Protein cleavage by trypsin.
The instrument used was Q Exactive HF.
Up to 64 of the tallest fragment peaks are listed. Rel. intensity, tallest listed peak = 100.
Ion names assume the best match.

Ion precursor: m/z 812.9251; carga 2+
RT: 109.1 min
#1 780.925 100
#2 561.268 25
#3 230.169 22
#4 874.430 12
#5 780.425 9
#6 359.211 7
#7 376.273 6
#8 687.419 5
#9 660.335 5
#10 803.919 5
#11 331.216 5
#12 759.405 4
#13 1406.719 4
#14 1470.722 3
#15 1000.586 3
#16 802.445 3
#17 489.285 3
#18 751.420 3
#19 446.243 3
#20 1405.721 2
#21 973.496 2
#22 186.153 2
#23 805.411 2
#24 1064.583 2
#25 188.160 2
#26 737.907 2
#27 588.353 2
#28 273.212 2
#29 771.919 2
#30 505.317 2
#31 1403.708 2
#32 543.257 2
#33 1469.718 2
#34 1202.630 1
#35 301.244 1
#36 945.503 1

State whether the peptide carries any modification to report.
Affirmative: a TMT 6/10/11-plex tag on the N-terminus, oxidation on M8 and a TMT 6/10/11-plex tag on K10.

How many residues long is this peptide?
10 residues long.

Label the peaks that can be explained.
{"y1 +K(+229.16)": 376.27, "y2 +E": 505.32, "y4 +VM(+15.99)": 751.42, "y7 +VVD": 1064.58, "b1 +(+229.16)-E": 359.21, "b2 +S": 446.24, "b3 +D": 561.27, "b4 +V": 660.34, "b5 +V": 759.41, "b6 +D": 874.43, "b7 +V": 973.50, "y3-CH4SO": 588.35, "y4-CH4SO": 687.42, "y5-CH4SO": 802.45, "y7-CH4SO": 1000.59, "b3-H2O": 543.26, "a1": 331.22, "a7": 945.50, "precursor-CH4SO++": 780.93, "precursor-H2O++": 803.92, "intact tag": 230.17}

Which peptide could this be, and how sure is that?
1. (+229.16)-ESDVVDVM(+15.99)EK(+229.16) (99%)